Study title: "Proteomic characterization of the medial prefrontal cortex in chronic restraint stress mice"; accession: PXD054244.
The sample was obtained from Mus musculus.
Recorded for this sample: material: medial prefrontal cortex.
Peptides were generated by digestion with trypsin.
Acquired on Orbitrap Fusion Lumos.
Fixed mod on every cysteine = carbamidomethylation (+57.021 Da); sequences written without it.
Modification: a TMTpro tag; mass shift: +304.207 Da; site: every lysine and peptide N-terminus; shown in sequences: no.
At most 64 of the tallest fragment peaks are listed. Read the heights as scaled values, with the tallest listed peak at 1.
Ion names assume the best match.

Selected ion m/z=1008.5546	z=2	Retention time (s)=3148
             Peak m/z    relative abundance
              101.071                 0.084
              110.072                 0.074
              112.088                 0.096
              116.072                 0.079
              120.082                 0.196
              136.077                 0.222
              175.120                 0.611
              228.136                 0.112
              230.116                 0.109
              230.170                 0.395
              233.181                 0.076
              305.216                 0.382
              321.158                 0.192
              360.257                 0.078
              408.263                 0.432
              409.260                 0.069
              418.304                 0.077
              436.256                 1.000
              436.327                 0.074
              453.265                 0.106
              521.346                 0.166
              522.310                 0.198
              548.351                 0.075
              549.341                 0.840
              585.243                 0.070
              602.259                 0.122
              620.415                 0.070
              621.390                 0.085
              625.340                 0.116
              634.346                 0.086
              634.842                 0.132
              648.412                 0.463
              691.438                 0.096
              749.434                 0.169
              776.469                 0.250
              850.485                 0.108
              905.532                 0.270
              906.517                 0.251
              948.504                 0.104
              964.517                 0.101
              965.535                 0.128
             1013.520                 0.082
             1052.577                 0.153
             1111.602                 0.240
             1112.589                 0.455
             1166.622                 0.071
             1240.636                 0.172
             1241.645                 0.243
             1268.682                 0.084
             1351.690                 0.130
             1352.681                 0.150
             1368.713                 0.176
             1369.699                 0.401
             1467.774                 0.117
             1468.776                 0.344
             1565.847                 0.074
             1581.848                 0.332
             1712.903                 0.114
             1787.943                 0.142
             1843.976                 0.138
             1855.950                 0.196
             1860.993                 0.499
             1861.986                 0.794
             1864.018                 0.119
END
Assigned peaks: 175.120 = y1; 522.310 = y4; 749.434 = y6; 850.485 = y7; 964.517 = y8; 1111.602 = y9; 1240.636 = y10; 1368.713 = y11; 1467.774 = y12; 436.256 = b1; 549.341 = b2; 648.412 = b3; 776.469 = b4; 1052.577 = b6; 1166.622 = b7; 1565.847 = b11; 321.158 = y2-NH3; 1351.690 = y11-NH3; 408.263 = a1; 521.346 = a2; 620.415 = a3; 228.136 = internal VQ; 230.116 = internal TQ; 101.071 = Q immonium; 112.088 = R-NH3 immonium; 120.082 = F immonium; 136.077 = Y immonium; 305.216 = cleaved tag; 1241.645 = y10 isotope
Interpretation: MLVQEFNTQVALYR, very strong
Chemical formula: C85[13C]7H147N21[15N]2O25S
Monoisotopic mass: 2015.0835 Da
Mass error: +5.5 ppm
Matched intensity: 53%
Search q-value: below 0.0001
Source protein: Regulator of G-protein signaling 7-binding protein (Rgs7bp, Q8BQP9)
Observed mass: 2015.095 Da